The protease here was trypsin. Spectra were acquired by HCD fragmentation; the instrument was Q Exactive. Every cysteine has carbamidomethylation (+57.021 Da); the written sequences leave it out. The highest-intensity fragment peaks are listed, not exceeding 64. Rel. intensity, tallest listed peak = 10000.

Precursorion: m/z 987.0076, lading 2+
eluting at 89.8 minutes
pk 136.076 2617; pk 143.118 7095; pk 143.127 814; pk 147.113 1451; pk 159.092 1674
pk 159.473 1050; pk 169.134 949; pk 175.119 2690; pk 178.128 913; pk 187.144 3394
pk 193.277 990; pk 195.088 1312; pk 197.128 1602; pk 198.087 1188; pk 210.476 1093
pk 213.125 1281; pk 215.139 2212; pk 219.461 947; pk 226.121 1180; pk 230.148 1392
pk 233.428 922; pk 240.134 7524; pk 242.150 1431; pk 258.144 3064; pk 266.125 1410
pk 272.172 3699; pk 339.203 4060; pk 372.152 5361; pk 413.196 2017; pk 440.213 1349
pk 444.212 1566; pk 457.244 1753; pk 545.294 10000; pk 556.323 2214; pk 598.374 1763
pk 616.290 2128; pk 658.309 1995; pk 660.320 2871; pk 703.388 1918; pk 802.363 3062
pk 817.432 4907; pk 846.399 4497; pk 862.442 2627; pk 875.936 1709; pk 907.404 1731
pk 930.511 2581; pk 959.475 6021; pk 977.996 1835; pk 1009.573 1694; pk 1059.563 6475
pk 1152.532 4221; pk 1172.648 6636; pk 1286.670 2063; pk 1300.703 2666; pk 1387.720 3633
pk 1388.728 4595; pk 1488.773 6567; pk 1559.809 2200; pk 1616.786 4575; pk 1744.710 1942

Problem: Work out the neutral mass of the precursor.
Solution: 1972.001 Da, found by subtracting 1.00728 from the m/z and multiplying the difference by 2.

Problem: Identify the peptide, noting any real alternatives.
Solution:
1. AANDITSQLEINFGNLPR - 0.99

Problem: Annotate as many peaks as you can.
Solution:
* 1172.648 = y10
* 1488.773 = y13
* 1059.563 = y9
* 372.152 = b4
* 817.432 = y7
* 1388.728 = y12 isotope
* 272.172 = y2
* 1387.720 = y12
* 175.119 = y1
* 1300.703 = y11
* 930.511 = y8
* 556.323 = y5
* 703.388 = y6
* 977.996 = precursor-H2O++
* 444.212 = int(NDIT)

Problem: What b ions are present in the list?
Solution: b4.

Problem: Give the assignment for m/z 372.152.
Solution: mz=372.152; ion=b4; description=the first 4 residues (AAND), charge 1+